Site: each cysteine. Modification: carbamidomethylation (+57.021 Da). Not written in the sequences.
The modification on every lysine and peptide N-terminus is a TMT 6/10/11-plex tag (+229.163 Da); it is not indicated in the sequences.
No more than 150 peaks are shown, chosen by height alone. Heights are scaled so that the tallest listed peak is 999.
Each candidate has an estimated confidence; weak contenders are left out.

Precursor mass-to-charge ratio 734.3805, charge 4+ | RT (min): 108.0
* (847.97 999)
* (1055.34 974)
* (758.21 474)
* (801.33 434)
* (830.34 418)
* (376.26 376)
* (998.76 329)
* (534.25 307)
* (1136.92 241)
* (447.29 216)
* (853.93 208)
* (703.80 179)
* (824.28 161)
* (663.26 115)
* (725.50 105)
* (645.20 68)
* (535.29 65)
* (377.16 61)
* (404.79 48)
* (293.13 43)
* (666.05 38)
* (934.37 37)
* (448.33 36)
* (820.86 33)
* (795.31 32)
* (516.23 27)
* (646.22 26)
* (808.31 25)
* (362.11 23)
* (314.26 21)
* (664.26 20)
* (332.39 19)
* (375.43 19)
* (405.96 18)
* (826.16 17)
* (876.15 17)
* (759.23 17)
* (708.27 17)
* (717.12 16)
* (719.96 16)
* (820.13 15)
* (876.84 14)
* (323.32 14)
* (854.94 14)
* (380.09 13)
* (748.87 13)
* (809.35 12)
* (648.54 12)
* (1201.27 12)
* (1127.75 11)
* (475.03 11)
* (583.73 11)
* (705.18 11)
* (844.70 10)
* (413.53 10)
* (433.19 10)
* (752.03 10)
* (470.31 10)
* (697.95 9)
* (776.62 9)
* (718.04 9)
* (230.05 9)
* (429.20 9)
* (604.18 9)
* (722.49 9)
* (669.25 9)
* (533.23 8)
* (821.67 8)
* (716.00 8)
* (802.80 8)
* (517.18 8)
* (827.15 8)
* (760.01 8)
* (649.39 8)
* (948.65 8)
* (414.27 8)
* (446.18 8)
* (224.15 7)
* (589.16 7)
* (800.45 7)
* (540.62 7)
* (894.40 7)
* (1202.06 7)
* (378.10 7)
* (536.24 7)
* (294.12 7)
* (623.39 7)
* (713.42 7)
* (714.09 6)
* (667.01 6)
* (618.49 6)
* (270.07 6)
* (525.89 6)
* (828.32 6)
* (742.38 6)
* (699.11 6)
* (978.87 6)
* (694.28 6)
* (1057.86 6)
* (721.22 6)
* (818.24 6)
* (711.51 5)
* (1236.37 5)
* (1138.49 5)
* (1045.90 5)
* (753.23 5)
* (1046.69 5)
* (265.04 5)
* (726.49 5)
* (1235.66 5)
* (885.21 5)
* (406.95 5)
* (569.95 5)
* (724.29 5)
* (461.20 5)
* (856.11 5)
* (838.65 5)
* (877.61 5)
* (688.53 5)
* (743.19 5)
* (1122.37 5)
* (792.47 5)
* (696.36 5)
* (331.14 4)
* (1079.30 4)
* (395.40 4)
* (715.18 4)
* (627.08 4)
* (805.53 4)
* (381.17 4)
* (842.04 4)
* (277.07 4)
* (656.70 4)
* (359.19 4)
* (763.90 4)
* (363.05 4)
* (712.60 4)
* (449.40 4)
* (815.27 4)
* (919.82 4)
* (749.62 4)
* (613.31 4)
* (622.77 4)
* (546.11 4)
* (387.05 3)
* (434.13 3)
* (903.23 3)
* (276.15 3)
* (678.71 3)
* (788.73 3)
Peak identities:
1055.34,b16^2+
801.33,b5
376.26,y1
998.76,b15^2+
534.25,y3
1136.92,b17^2+
447.29,y2
663.26,y4
645.20,y4-H2O
535.29,y3 isotope
934.37,b14^2+
516.23,y3-H2O
808.31,y5-H2O
664.26,y4 isotope
809.35,y5-H2O isotope
517.18,y3-H2O isotope
Peptide call: FVIPDFMSFTSHIDELYESAK 99%
Modifications: only the fixed ones; Calculated monoisotopic mass: 2933.4927 Da; Precursor mass error: +0.1 ppm; Explained intensity: 46%; Cleavages seen: 8 of 20; Species: Mus musculus; Residues whose order the peaks leave open: F1-D5, F6-D14

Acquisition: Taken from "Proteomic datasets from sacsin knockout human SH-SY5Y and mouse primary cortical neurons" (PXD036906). The sample was obtained from Mus musculus. Peptides were generated by digestion with trypsin. Fragmentation method: CID. MS2 resolution: low (0.5 m/z tolerance).